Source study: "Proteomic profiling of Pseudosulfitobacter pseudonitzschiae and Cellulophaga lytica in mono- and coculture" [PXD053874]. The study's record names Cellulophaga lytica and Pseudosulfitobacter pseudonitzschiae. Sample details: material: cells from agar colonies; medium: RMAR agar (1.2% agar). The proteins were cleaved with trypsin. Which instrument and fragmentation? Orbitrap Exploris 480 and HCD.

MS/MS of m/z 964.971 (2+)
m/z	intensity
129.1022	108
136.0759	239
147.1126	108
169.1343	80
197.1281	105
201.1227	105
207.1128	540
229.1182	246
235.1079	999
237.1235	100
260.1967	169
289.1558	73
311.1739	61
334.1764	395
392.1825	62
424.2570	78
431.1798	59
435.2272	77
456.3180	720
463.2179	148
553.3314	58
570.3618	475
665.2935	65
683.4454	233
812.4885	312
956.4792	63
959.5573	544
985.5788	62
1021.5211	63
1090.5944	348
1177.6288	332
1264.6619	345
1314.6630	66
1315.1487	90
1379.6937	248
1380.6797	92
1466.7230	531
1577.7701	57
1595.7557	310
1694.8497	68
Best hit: AYVESDSSMFEINPVLK (confidence 99%)
Mods: none | Molecular formula: C86H133N19O29S | Calculated monoisotopic mass: 1927.9237 Da | Cleavages seen: 14 of 16 | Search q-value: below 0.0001 | Protein: Succinate--CoA ligase [ADP-forming] subunit beta (sucC, F0RFX9) | Species: Cellulophaga lytica | Observed mass: 1927.927 Da | Order taken from the database: A1-Y2, P14-V15
Peak labels:
m/z 147.11: y1
m/z 260.20: y2
m/z 456.32: y4
m/z 570.36: y5
m/z 683.45: y6
m/z 812.49: y7
m/z 959.56: y8
m/z 1090.59: y9
m/z 1177.63: y10
m/z 1264.66: y11
m/z 1379.69: y12
m/z 1466.72: y13
m/z 1595.76: y14
m/z 235.11: b2
m/z 334.18: b3
m/z 463.22: b4
m/z 129.10: y1-H2O
m/z 553.33: y5-NH3
m/z 207.11: a2
m/z 435.23: a4
m/z 169.13: internal-PV-CO
m/z 197.13: internal-PV
m/z 201.12: internal-VE-CO
m/z 229.12: internal-VE
m/z 311.17: internal-NPV
m/z 392.18: internal-YVE
m/z 424.26: internal-INPV
m/z 431.18: internal-VESD
m/z 136.08: immonium Y